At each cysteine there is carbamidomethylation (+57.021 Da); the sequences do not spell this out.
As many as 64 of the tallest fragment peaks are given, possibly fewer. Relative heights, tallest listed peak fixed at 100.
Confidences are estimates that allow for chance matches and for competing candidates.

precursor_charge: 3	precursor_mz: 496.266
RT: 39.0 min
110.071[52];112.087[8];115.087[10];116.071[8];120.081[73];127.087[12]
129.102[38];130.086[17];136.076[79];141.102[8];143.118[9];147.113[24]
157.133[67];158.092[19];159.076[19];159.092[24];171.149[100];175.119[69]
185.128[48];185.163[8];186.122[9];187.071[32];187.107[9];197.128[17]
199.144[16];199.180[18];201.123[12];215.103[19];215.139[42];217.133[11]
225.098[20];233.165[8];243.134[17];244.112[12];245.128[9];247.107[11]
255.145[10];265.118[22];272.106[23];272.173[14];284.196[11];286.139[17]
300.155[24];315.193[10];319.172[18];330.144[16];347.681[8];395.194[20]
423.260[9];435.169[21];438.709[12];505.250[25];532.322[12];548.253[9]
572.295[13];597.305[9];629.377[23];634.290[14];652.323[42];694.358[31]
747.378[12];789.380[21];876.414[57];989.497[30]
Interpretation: VVDAIISHGCFLR
Match confidence: very strong
Modifications: only the fixed ones; Cleavages seen: 7 of 12; Precursor neutral mass: 1485.776 Da
Ions assigned: 110.071 immonium H, 112.087 immonium R-17, 120.081 immonium F, 158.092 y1-17, 171.149 a2, 175.119 y1, 199.144 b2, 286.139 internal VDA, 300.155 internal DAI, 395.194 y6^2, 438.709 y7^2, 652.323 y5, 694.358 y12^2, 789.380 y6, 876.414 y7, 989.497 y8

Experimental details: Proteins were digested with trypsin. Fragmented using HCD.